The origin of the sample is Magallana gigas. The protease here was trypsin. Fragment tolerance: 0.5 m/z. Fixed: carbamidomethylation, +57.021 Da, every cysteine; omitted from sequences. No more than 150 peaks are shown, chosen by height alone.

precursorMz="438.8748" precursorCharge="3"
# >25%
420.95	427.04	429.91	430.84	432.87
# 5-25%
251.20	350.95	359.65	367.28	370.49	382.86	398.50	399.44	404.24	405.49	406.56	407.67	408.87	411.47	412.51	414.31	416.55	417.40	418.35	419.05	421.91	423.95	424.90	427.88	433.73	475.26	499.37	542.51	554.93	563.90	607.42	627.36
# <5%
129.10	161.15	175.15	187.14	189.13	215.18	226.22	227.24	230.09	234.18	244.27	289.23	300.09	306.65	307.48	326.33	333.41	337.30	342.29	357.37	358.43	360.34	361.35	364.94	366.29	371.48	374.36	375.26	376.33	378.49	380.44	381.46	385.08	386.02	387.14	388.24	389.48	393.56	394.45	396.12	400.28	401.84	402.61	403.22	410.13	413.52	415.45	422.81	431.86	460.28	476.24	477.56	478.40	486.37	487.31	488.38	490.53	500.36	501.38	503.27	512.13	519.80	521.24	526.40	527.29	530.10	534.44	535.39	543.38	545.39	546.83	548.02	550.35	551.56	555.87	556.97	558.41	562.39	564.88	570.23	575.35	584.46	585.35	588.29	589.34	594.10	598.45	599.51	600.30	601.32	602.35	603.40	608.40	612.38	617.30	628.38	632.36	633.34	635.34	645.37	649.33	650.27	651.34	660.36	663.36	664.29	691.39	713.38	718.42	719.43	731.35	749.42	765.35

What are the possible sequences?
TSEHFTHNSVR
How sure: fairly confident

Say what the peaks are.
y1 at 175.15; y4 at 475.26; y5 at 612.38; y8++ at 499.37; y9++ at 563.90; y10++ at 607.42; y10+++ at 405.49; b2 at 189.13; b5 at 602.35; b7++ at 420.95; y9-H2O++ at 554.93; p-H2O+++ at 432.87; y4 isotope at 476.24

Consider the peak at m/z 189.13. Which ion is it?
m/z 189.13 is b2: the first 2 residues (TS), charge 1+.

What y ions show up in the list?
y1, y4, y5, y8, y9 and y10.

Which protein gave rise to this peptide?
Serine/threonine-protein phosphatase (CGI_10026072, K1QLM3), residues 241 to 251; it is shared, with other genes numbering 1.

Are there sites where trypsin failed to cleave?
Zero.